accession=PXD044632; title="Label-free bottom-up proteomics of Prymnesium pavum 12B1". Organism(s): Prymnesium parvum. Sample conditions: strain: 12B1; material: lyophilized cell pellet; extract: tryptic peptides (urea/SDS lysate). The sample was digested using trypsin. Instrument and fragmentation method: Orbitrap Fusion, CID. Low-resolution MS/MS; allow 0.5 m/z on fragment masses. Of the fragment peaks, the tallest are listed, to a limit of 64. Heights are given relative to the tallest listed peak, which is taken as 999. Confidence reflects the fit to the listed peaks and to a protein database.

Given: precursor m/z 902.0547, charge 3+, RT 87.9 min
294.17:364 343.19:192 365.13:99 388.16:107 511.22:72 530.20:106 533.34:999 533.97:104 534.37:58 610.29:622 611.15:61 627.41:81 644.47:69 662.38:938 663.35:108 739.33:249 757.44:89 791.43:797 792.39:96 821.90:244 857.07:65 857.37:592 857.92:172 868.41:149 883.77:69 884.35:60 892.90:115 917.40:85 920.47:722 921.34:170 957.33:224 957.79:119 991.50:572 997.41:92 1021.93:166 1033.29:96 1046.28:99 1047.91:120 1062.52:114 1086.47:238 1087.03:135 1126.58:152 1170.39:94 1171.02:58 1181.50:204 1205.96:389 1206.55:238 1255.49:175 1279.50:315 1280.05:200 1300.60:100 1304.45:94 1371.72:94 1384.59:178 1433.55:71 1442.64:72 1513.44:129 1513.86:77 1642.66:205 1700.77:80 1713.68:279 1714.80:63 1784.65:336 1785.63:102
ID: AAAEPAVEEEEEEEEAAEEEPAAFK, 99%
Mods: none; Elemental formula: C114H170N26O50; Monoisotopic mass: 2703.1559 Da; Error: -5.0 ppm; Backbone bonds with an ion: 19 of 24; Protein match: Uncharacterized protein (AB1Y20_006408, A0AB34J4F5); Protein positions: 79-103; Neutral mass: 2703.142 Da
Annotation: y2+ = 294.17; b4+ = 343.19; y3+ = 365.13; b6+ = 511.22; y5+ = 533.34; b7+ = 610.29; b7+ iso1 = 611.15; y6-H2O+ = 644.47; y6+ = 662.38; y6+ iso1 = 663.35; b8+ = 739.33; b14++ = 757.44; y7+ = 791.43; y7+ iso1 = 792.39; b15++ = 821.90; b16++ = 857.37; b9+ = 868.41; b17-H2O++ = 883.77; b17++ = 892.90; y8+ = 920.47; y8+ iso1 = 921.34; b18++ = 957.33; y9+ = 991.50; b10+ = 997.41; b19++ = 1021.93; y18++ = 1047.91; y10+ = 1062.52; b20++ = 1086.47; b11+ = 1126.58; b22++ = 1170.39; y21++ = 1181.50; b23++ = 1205.96; b12+ = 1255.49; b24++ = 1279.50; b13+ = 1384.59; b15+ = 1642.66; b16+ = 1713.68; b16+ iso1 = 1714.80; b17+ = 1784.65; b17+ iso1 = 1785.63